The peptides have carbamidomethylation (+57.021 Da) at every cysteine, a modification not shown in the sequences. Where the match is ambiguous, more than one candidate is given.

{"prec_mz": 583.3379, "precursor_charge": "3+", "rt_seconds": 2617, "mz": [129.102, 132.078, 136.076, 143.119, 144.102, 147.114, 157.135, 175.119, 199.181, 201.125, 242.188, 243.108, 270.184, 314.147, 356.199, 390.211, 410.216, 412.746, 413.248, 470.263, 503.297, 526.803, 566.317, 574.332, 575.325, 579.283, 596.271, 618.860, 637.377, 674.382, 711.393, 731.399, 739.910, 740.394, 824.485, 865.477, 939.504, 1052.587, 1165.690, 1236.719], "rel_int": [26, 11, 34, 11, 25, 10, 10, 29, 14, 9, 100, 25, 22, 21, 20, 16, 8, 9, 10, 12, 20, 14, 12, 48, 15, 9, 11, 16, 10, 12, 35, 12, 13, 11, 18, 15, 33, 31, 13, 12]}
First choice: K(+27.99)LNQALLDLHALGSAR
Assignment confidence: probable, 85%
Not ruled out: another sequence or form [unlikely, 15%]
PTMs: formylation on K1 | Molecular formula: C76H130N24O23 | Precursor mass error: +10.2 ppm | Matched intensity: 71% | Source protein: Ferritin light chain (FTL, P02792) | Organism: Homo sapiens | Neutral mass: 1746.992 Da
Annotation:
y(1)	175.12
y(4)	390.21
y(5)	503.30
y(6)	574.33
y(7)	711.39
y(7)^2	356.20
y(8)	824.49
y(8)^2	412.75
y(9)	939.50
y(9)^2	470.26
y(10)	1052.59
y(10)^2	526.80
y(11)	1165.69
y(12)	1236.72
y(12)^2	618.86
y(14)^2	739.91
b(2)	270.18
y(13)-NH3^2	674.38
y(14)-NH3^2	731.40
a(1)	129.10
a(2)	242.19
internal NQ	243.11
internal NQA	314.15

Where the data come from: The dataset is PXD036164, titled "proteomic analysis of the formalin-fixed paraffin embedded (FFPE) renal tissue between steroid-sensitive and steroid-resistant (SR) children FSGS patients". The sample material stems from Homo sapiens. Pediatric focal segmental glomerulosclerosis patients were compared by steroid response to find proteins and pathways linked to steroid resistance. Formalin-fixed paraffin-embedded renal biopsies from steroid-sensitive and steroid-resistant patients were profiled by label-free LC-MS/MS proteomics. The sample: material: kidney biopsy, formalin-fixed paraffin-embedded; clinical group: focal segmental glomerulosclerosis (children). Digestion enzyme: trypsin. The instrument was Q Exactive HF, and the fragmentation method was HCD.